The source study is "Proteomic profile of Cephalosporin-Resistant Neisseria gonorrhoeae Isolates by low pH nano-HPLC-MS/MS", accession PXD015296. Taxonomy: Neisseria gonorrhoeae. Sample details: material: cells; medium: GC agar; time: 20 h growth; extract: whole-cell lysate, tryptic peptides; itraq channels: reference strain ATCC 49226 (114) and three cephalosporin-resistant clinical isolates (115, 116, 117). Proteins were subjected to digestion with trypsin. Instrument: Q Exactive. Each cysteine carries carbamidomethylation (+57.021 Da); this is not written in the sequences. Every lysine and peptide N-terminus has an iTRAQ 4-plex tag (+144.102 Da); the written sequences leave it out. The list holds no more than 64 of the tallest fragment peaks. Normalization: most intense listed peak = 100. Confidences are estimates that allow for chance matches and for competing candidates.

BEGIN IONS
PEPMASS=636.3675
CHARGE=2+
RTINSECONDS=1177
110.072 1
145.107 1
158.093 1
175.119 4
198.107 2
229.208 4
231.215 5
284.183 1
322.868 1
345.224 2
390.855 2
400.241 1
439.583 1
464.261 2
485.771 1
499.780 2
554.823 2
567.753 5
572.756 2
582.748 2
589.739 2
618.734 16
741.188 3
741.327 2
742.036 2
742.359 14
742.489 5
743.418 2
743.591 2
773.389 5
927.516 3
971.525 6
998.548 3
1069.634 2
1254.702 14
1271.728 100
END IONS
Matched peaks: 175.119 is y1 +R, 345.224 is y3 +AV, 773.389 is y7, 971.525 is y9 +VV, 927.516 is b7, 464.261 is b7++, 998.548 is b8 +A, 499.780 is b8++, 158.093 is y1-NH3, 1271.728 is parent
Leading candidate: RVVGQNEAVR
Confidence in the match: very likely, 90%
Runners-up: none close
Molecular formula: C50[13C]3H94N19[15N]O16 | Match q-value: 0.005 | Measured neutral mass: 1270.720 Da | Order taken from the database: G4-E7